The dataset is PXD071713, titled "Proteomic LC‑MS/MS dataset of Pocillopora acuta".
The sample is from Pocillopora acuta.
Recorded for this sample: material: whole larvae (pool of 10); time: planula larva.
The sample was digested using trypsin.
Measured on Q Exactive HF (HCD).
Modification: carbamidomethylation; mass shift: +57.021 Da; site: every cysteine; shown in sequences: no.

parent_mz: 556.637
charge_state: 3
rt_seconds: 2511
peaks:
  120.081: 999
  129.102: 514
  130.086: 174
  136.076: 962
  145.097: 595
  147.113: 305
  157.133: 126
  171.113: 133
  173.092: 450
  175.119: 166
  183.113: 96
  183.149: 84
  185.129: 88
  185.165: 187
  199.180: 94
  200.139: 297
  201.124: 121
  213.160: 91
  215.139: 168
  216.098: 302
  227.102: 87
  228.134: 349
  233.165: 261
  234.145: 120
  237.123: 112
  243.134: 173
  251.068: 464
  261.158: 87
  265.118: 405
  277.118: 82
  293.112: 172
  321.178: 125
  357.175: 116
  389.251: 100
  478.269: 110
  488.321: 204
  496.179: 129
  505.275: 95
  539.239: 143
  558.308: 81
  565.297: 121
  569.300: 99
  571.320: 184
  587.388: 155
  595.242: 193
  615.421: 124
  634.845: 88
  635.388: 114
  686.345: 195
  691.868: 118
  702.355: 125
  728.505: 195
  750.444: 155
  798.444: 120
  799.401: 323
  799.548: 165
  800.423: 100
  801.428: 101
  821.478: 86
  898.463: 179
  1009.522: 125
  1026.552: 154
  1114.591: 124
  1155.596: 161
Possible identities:
1. TAINLEQVLDHLSSK (confidence 99%)
PTMs: none; Formula: C72H122N20O25; Calculated mass: 1666.8890 Da; Explained intensity: 28%; Measured neutral mass: 1666.889 Da
Peak assignments:
129.102,y1-H2O
130.086,y1-NH3
145.097,a2
147.113,y1
173.092,b2
234.145,y2
321.178,y3
357.175,int NLE
505.275,y9-NH3^2+
569.300,y10-H2O^2+
571.320,y5
634.845,y11^2+
686.345,y6
691.868,y12^2+
1009.522,y9-NH3
1026.552,y9
1155.596,y10